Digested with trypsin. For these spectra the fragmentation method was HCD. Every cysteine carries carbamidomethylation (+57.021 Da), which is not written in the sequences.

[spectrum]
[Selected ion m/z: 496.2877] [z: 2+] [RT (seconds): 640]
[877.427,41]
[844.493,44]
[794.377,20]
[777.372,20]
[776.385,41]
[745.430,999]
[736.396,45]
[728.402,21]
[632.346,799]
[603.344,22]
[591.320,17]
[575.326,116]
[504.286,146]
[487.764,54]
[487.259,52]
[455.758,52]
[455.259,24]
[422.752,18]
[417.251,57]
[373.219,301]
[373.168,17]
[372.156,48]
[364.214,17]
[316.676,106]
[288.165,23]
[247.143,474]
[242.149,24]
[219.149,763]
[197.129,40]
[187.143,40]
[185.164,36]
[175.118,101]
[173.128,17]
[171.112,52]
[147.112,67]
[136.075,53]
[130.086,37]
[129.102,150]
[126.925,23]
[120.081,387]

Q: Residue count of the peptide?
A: Residue count: 10.

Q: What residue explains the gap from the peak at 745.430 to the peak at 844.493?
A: Observed difference: 99.063. Matching residue: valine (V). Residue mass: 99.068.

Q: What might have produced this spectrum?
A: FVIGASGGKR, probability 99%

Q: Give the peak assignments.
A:
| m/z | ion |
|---|---|
| 120.081 | imm(F) |
| 171.112 | int IG |
| 175.118 | y1 |
| 219.149 | a2 |
| 242.149 | int IGA |
| 247.143 | b2 |
| 288.165 | y6(2+) |
| 316.676 | y7(2+) |
| 364.214 | y8-H2O(2+) |
| 373.219 | y8(2+) |
| 417.251 | b4 |
| 422.752 | y9(2+) |
| 487.259 | y5-NH3 |
| 504.286 | y5 |
| 632.346 | b7 |
| 728.402 | y8-NH3 |
| 745.430 | y8 |
| 844.493 | y9 |

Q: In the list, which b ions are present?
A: b2, b4 and b7.